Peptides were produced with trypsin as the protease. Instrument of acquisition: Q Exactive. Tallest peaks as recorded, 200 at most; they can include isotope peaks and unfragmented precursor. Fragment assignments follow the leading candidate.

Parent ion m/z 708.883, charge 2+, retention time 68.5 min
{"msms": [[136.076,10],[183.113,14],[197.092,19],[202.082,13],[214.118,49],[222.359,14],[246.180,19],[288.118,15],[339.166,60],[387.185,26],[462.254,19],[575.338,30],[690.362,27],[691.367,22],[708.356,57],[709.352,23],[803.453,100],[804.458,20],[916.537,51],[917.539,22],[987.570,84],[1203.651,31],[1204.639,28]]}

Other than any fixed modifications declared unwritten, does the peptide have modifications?
None.

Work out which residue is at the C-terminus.
It is lysine (K).

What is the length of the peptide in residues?
It contains 13 residues.

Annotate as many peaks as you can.
197.092	b2-NH3
202.082	internal NS
214.118	b2
246.180	y2
288.118	internal SEA
462.254	y4
575.338	y5
690.362	y6
691.367	y6 isotope
803.453	y7
804.458	y7 isotope
916.537	y8
917.539	y8 isotope
987.570	y9
1203.651	y11

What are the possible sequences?
* VNSEAILDITDVK - almost certain, 99%

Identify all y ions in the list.
y2, y4, y5, y6, y7, y8, y9 and y11.

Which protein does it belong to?
Titin (Ttn, A2ASS6), residues 4677 to 4689.

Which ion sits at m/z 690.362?
At m/z 690.362: y6, corresponding to the last 6 residues (DITDVK), charge 1+.